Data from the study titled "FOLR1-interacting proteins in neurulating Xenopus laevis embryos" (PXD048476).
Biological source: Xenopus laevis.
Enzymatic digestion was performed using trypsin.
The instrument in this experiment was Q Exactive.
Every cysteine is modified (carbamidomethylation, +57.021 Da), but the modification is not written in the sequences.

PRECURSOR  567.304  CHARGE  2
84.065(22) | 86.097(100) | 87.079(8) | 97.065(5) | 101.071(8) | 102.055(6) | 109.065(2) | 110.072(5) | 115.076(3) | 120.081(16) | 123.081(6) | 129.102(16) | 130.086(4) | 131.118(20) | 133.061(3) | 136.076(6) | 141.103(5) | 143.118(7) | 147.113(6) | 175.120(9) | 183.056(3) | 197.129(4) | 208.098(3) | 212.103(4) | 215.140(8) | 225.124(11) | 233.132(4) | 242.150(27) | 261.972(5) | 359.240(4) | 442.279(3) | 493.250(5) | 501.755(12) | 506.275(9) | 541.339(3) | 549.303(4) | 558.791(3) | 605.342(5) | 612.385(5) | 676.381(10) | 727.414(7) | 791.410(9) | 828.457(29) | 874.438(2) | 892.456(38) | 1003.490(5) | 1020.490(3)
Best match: IQTDAVM(ox)ALR, probability 0.50; alternatively LQTDAVM(ox)ALR, probability 0.50
Peak assignments (top candidate): imm L/I 86.097 | imm Q 101.071 | y1 175.120 | b2-NH3 225.124 | b2 242.150 | y3 359.240 | y4-CH4SO 442.279 | y9-H2O++ 501.755 | y4 506.275 | p-NH3++ 558.791 | y5 605.342 | y6-CH4SO 612.385 | y6 676.381 | y7-CH4SO 727.414 | y7 791.410 | y8-CH4SO 828.457 | y8-H2O 874.438 | y8 892.456 | y9-NH3 1003.490